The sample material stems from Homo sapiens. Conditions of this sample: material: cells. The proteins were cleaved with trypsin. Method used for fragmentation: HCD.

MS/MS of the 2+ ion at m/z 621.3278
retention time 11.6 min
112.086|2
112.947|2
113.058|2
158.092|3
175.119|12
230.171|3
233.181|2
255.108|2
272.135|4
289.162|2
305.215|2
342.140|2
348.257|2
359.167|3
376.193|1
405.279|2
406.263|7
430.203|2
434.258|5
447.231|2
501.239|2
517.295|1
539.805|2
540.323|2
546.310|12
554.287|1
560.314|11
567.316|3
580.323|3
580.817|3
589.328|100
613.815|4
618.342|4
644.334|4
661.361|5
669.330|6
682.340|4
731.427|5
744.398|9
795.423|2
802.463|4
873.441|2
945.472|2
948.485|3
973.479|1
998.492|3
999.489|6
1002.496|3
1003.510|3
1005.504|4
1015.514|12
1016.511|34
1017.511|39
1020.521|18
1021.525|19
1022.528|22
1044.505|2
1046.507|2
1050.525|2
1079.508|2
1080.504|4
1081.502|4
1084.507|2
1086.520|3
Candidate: [TMTpro]-EM[Oxidation]TLASNR - 0.99
Mods: a TMTpro tag on the N-terminus and oxidation on M2 | Calculated monoisotopic mass: 1240.6406 Da | Precursor mass error: +0.3 ppm | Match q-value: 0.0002 | Source protein: Vacuolar protein sorting-associated protein 37B (VPS37B, Q9H9H4) | Location: 46-53 | Order taken from the database: none
Annotation:
mz,ion
175.119,y1
289.162,y2
376.193,y3
447.231,y4
560.314,y5
661.361,y6
434.258,b1
682.340,b3
795.423,b4
158.092,y1-NH3
272.135,y2-NH3
359.167,y3-NH3
430.203,y4-NH3
644.334,y6-NH3
744.398,y7-CH4SO
517.295,b2-CH4SO
618.342,b3-CH4SO
731.427,b4-CH4SO
802.463,b5-CH4SO
406.263,a1
589.328,precursor-CH4SO++
112.086,immonium R-NH3
305.215,whole tag